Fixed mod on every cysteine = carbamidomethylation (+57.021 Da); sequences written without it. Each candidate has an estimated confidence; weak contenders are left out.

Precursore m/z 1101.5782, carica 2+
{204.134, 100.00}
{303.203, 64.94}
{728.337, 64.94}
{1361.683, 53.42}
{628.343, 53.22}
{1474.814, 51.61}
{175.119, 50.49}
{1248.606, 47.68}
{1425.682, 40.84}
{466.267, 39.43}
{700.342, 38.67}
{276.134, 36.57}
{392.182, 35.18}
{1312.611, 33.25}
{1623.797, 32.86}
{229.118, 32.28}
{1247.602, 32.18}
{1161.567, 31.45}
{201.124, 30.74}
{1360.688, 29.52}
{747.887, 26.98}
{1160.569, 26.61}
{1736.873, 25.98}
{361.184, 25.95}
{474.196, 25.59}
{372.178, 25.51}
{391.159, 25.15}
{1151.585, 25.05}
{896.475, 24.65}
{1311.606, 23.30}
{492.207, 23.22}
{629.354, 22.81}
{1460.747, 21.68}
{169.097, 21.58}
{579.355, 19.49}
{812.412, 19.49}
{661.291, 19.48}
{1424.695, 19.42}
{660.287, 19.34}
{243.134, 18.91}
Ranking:
* FQDTVHPLNVTLEELYVGK (almost certain)
Matched intensity: 51%
Bonds covered: 10 of 18
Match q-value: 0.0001
Species: Caenorhabditis elegans
Labelled peaks:
m/z 201.12: internal TV
m/z 204.13: y2
m/z 243.13: internal LE
m/z 276.13: b2
m/z 303.20: y3
m/z 372.18: internal LEE
m/z 391.16: b3
m/z 466.27: y4
m/z 474.20: b4-H2O
m/z 492.21: b4
m/z 579.36: y5
m/z 700.34: a6
m/z 728.34: b6
m/z 747.89: b13²⁺
m/z 812.41: b14²⁺
m/z 1151.59: b10
m/z 1474.81: y13
m/z 1623.80: b14
m/z 1736.87: b15

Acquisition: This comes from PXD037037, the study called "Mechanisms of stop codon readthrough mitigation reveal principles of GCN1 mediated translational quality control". The study's record names Caenorhabditis elegans and Homo sapiens. Peptides were generated by digestion with trypsin. MS2 spectra: HCD, acquired on Q Exactive HF.